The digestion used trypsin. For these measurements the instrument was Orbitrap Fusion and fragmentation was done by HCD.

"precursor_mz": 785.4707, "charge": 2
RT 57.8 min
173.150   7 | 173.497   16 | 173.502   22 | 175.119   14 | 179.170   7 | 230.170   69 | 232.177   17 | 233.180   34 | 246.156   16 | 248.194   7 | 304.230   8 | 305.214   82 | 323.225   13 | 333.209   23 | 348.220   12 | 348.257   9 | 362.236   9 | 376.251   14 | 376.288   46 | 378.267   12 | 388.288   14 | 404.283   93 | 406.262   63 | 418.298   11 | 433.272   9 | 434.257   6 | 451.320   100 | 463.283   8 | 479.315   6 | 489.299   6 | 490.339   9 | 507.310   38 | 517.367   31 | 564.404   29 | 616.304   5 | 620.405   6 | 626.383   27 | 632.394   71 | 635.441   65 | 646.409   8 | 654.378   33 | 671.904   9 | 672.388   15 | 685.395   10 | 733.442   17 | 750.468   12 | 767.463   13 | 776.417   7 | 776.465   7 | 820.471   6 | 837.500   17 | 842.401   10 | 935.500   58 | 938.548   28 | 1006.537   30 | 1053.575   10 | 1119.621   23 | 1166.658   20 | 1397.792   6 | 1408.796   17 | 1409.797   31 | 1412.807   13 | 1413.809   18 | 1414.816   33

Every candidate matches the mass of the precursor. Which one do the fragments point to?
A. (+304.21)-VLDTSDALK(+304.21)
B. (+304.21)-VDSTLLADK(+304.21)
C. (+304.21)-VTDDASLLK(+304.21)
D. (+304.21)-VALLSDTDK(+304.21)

A: (+304.21)-VLDTSDALK(+304.21).

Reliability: 0.99
Explained peaks: 451.320 [y1] | 404.283 [b1] | 305.214 [intact tag] | 632.394 [b3] | 635.441 [y3] | 935.500 [b6] | 376.288 [a1] | 517.367 [b2] | 1006.537 [b7] | 564.404 [y2] | 938.548 [y6] | 1119.621 [b8] | 1166.658 [y8] | 837.500 [y5] | 733.442 [b4] | 750.468 [y4] | 1053.575 [y7] | 776.465 [p-H2O++] | 820.471 [b5]